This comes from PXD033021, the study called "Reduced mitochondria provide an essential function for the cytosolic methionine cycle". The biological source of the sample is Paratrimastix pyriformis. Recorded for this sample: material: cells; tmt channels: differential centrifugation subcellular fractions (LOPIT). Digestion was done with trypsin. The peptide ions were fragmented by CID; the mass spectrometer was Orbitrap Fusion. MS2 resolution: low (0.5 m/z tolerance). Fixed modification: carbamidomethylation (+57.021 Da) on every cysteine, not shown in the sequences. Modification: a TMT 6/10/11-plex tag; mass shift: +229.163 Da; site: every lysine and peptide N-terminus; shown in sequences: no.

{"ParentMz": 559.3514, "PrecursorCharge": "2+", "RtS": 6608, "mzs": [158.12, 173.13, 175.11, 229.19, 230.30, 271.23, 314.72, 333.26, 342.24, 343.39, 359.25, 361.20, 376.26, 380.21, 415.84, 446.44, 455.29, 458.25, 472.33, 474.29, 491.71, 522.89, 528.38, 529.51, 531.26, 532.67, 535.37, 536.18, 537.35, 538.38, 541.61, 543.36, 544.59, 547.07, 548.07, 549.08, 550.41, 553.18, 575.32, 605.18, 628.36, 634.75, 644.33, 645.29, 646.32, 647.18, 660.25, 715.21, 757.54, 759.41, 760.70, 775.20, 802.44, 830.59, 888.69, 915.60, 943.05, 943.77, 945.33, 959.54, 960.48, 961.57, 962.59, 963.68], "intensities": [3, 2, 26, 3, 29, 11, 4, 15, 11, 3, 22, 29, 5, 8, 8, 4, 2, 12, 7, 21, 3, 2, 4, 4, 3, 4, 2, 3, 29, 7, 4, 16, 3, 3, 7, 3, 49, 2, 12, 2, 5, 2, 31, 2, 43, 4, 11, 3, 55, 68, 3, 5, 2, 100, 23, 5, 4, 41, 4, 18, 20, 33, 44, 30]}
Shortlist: {"MLTALALR": "99%"}
PTMs: only the fixed ones
Chemical formula: C47[13C]4H93N12[15N]O12S
Monoisotopic mass: 1116.6892 Da
Share of listed intensity explained: 61%
Bonds covered: 7 of 7
Labelled peaks: 158.12 y1-NH3, 175.11 y1, 271.23 y2-NH3, 333.26 a1, 342.24 y3-NH3, 359.25 y3, 361.20 b1, 455.29 y4-NH3, 472.33 y4, 474.29 b2, 543.36 y5, 550.41 parent-H2O^2+, 575.32 b3, 628.36 b4-H2O, 644.33 y6, 645.29 y6 isotope, 646.32 b4, 647.18 b4 isotope, 757.54 y7, 759.41 b5, 830.59 b6, 915.60 a7, 943.77 b7